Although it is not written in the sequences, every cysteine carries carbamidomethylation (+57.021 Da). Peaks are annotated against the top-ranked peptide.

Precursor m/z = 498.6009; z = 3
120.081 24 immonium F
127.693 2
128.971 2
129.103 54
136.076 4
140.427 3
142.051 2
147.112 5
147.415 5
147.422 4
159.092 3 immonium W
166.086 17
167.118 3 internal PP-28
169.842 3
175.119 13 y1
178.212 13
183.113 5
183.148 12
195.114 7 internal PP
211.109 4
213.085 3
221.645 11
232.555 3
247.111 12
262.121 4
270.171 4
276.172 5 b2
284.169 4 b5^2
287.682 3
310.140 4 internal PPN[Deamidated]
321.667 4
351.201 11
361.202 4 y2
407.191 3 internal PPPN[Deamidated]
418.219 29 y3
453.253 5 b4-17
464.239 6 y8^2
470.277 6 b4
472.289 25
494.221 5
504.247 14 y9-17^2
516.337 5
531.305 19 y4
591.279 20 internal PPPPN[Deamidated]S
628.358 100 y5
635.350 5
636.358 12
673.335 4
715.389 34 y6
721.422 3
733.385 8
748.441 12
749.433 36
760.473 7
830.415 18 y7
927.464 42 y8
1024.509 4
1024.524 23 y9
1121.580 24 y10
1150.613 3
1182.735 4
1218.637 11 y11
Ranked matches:
1) FKPPPPN[Deamidated]SPIGWR 0.99
Molecular formula: C72H104N18O17
Explained intensity: 57%
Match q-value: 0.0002
Neutral mass: 1492.781 Da
Residues the ladder does not order: F1-K2

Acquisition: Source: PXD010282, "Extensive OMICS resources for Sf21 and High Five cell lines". Organisms in this study: Spodoptera frugiperda and Trichoplusia ni. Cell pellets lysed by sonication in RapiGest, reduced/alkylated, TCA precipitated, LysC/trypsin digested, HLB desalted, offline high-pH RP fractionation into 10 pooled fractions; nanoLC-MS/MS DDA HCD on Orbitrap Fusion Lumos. The sample: strain: High Five; material: cells; extract: tryptic peptides, high pH reversed-phase prefractionated; method: MaxQuant Andromeda peak list, HCD FTMS. Peptides were produced with trypsin as the protease. The software merged each recognised isotope cluster into one peak at charge 1.